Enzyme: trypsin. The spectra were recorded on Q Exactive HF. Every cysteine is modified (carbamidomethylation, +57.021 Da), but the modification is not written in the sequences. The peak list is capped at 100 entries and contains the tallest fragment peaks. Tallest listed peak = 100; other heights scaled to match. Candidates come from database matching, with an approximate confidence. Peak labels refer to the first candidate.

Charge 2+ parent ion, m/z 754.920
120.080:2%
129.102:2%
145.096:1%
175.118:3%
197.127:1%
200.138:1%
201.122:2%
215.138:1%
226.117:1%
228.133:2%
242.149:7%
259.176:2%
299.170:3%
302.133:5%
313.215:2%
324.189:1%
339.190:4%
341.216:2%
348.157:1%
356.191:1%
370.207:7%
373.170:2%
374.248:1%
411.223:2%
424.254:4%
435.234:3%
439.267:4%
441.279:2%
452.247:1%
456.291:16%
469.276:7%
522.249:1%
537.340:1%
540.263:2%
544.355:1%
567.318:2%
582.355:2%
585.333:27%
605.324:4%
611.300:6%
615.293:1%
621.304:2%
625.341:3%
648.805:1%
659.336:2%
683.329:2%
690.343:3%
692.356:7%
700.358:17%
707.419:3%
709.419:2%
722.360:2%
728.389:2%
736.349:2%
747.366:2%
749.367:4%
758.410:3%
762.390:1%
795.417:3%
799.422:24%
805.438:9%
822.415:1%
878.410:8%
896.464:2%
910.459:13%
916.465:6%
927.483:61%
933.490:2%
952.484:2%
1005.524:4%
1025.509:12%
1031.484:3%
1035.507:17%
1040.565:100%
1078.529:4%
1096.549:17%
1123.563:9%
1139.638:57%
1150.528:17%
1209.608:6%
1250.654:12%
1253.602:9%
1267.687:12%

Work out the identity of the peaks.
{"y1 +R": 175.118, "y4 +PAI": 456.291, "y5 +E": 585.333, "y6 +D": 700.358, "y7 +V": 799.422, "y8 +Q": 927.483, "y9 +I": 1040.565, "y10 +V": 1139.638, "y11 +Q": 1267.687, "b3 +AGI": 242.149, "b4 +Q": 370.207, "b5 +V": 469.276, "b6 +I": 582.355, "y4-NH3": 439.267, "y5-H2O": 567.318, "y6-NH3": 683.329, "y8-NH3": 910.459, "y11-H2O^2": 625.341, "b5-NH3": 452.247, "a5": 441.279, "internal QV-CO": 200.138, "internal QV": 228.133, "internal GIQ": 299.170, "internal IQV": 341.216}

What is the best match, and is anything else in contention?
AGIQVIQVDEPAIR
Estimated confidence: almost certain
Could also be: nothing close
Looks chimeric with: TAEIATEALAEYTK [z=2] - b3 302.133, y3 411.223, y4 540.263, y5 611.300, y7 795.417, y9 1025.509, y10 1096.549